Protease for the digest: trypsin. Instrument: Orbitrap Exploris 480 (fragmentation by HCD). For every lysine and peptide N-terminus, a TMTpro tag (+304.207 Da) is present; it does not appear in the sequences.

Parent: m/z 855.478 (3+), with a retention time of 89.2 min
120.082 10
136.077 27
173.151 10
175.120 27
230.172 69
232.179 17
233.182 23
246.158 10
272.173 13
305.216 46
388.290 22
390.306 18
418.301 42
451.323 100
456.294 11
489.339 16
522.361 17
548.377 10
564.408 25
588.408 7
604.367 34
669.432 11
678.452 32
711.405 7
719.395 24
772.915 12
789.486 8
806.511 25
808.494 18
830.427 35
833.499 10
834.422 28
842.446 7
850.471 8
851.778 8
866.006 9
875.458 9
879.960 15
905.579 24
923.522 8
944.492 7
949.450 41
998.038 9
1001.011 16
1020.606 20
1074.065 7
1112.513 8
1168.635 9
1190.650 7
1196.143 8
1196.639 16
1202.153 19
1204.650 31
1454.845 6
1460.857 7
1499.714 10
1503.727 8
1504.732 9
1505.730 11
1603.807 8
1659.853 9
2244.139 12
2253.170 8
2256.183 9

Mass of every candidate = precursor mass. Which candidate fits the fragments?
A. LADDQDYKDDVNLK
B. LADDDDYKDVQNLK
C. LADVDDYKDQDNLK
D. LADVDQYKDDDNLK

The peptide is LADDDDYKDVQNLK (B).

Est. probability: 99%
Assigned peaks:
  136.077 imm. Y
  305.216 intact tag
  390.306 a1
  418.301 b1
  451.323 y1
  489.339 b2
  564.408 y2
  604.367 b3
  678.452 y3
  711.405 internal-DYK
  719.395 b4
  772.915 b8++
  789.486 y4-NH3
  806.511 y4
  808.494 y8++
  830.427 b9++
  834.422 b5
  866.006 y9++
  879.960 b10++
  905.579 y5
  923.522 y10++
  949.450 b6
  1001.011 b12++
  1020.606 y6
  1074.065 y13++
  1112.513 b7
  1659.853 b9